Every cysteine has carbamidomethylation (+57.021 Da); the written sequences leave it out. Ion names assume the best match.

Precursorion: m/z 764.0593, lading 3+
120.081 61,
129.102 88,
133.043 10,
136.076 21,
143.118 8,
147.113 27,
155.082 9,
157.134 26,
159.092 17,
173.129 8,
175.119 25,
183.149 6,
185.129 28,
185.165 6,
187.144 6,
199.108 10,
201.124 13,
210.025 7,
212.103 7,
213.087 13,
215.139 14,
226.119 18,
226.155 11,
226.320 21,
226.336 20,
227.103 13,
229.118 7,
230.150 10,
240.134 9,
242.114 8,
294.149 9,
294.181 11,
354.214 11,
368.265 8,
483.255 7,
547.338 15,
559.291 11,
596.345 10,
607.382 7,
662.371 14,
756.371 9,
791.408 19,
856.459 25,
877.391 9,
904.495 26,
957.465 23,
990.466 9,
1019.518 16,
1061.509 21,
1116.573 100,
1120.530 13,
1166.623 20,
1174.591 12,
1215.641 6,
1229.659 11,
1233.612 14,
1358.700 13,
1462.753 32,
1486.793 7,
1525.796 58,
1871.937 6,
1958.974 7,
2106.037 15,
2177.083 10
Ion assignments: y1+ 175.119, y4+ 547.338, y5+ 662.371, y6+ 791.408, y7+ 904.495, y8+ 1019.518, y9+ 1116.573, y10+ 1229.659, y11+ 1358.700, y12+ 1486.793, y14++ 856.459, y15+ 1871.937, y16+ 1958.974, y17+ 2106.037, y18+ 2177.083, b2+ 185.129, b9+ 1061.509, b10+ 1174.591, a2+ 157.134, internal DL-CO 201.124, internal PD 213.087, internal PQ 226.119, internal DL 229.118, internal PQK 354.214, internal PQKE 483.255, internal PQKEL 596.345, imm(F) 120.081, imm(C(cam)) 133.043
Proposed peptides:
  IAFSCPQKELPDLEDLMKR	99%
Mods: only the fixed ones
Matched intensity: 49%

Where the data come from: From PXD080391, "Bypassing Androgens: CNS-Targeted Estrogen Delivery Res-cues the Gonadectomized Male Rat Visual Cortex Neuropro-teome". Species of origin: Rattus norvegicus. The peptides result from digestion with trypsin. Acquisition instrument: Orbitrap Exploris 480.